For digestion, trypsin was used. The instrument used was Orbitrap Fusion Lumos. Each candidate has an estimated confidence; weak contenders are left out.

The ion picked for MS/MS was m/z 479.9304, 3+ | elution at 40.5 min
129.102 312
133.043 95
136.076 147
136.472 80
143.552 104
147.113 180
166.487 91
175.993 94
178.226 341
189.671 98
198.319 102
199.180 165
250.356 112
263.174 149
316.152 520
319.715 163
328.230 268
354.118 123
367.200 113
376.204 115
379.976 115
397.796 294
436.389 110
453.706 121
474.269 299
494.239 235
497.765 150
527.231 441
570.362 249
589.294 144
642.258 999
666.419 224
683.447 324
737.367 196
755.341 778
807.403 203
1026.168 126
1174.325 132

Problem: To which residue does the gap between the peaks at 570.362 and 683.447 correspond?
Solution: Taking the difference yields 113.085, in agreement with leucine or isoleucine (L/I), residue mass 113.084.

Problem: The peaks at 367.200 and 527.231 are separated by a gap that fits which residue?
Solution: The spacing comes out at 160.031. That corresponds to cysteine (C) with carbamidomethylation, residue mass 160.031.

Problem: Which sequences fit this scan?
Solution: KKLEALIDC[Carbamidomethyl]GYK
How sure: 99%

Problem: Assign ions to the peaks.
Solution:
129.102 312 b2^2
133.043 95 imm C(cam)
136.076 147 imm Y
136.472 80 ?
143.552 104 ?
147.113 180 y1
166.487 91 ?
175.993 94 ?
178.226 341 ?
189.671 98 ?
198.319 102 ?
199.180 165 ?
250.356 112 ?
263.174 149 ?
316.152 520 ?
319.715 163 ?
328.230 268 ?
354.118 123 ?
367.200 113 y3
376.204 115 ?
379.976 115 ?
397.796 294 ?
436.389 110 ?
453.706 121 ?
474.269 299 ?
494.239 235 ?
497.765 150 ?
527.231 441 y4
570.362 249 b5
589.294 144 ?
642.258 999 y5
666.419 224 b6-NH3
683.447 324 b6
737.367 196 ?
755.341 778 y6
807.403 203 ?
1026.168 126 ?
1174.325 132 ?
Likely co-fragmented peptide: HNLEHAFDVAER [z=3] - y4 474.269, b4 494.239, y5 589.294, y7 807.403